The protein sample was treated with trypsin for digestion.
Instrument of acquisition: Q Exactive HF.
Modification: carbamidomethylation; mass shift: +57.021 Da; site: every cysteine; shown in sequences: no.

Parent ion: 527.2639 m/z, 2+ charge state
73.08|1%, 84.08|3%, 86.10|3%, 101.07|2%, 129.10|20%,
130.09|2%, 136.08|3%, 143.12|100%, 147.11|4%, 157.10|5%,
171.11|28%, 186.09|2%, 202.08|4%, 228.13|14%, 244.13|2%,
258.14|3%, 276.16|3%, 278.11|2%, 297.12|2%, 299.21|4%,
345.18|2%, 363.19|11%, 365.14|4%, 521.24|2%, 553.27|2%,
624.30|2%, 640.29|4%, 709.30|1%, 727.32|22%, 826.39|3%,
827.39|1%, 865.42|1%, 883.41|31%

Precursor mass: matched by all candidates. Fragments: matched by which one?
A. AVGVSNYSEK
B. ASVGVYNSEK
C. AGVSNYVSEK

Best fit: A
How many b and y ions match? 9 for A, 5 for B and 5 for C.

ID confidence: 99%
Peaks accounted for: 84.08 (Imm-K-NH3), 129.10 (y1-H2O), 130.09 (y1-NH3), 136.08 (Imm-Y), 143.12 (a2), 147.11 (y1), 157.10 (VG internal), 171.11 (b2), 202.08 (SN internal), 228.13 (b3), 244.13 (GVS internal), 258.14 (y2-H2O), 276.16 (y2), 278.11 (NY internal), 345.18 (y3-H2O), 363.19 (y3), 365.14 (SNY internal), 640.29 (y5), 727.32 (y6), 826.39 (y7), 883.41 (y8)